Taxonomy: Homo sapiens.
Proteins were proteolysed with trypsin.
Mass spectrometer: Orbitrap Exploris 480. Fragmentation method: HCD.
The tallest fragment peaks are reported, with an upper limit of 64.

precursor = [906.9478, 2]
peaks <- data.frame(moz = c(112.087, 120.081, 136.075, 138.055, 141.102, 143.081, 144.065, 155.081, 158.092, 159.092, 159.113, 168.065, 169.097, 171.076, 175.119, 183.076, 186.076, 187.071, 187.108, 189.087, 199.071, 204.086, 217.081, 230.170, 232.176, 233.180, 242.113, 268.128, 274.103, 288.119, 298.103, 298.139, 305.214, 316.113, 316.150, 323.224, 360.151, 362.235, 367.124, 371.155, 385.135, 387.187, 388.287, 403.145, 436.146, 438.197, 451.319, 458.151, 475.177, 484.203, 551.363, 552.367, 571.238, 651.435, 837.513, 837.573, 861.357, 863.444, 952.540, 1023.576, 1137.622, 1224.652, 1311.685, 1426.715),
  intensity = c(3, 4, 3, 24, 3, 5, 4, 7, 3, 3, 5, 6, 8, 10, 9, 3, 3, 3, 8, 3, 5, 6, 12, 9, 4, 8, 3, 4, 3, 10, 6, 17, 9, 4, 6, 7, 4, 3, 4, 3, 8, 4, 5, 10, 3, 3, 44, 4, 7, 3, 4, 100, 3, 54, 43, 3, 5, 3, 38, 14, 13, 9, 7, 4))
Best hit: VSEADSSNADWVTK(tmtpro)
Assignment confidence: firm
Elemental formula: C71[13C]7H122N18[15N]2O29; Theoretical neutral mass: 1811.8862 Da; Precursor mass error: -2.8 ppm; Matched intensity: 72%; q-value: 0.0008; Neutral mass: 1811.881 Da
Labelled peaks:
- Imm-W, 159.092
- a2, 159.113
- b2-H2O, 169.097
- internal-AD, 187.071
- b2, 187.108
- internal-SE-CO, 189.087
- internal-SE-H2O, 199.071
- internal-SE, 217.081
- internal-ADS, 274.103
- internal-SEA, 288.119
- internal-EAD-H2O, 298.103
- b3-H2O, 298.139
- cleaved tag, 305.214
- internal-EAD, 316.113
- b3, 316.150
- internal-SSNA, 360.151
- b4, 387.187
- internal-SEAD, 403.145
- y1, 451.319
- b5-H2O, 484.203
- y2, 552.367
- b6-H2O, 571.238
- y3, 651.435
- y4, 837.513
- b9, 861.357
- y5, 952.540
- y6, 1023.576
- y7, 1137.622
- y8, 1224.652
- y9, 1311.685
- y10, 1426.715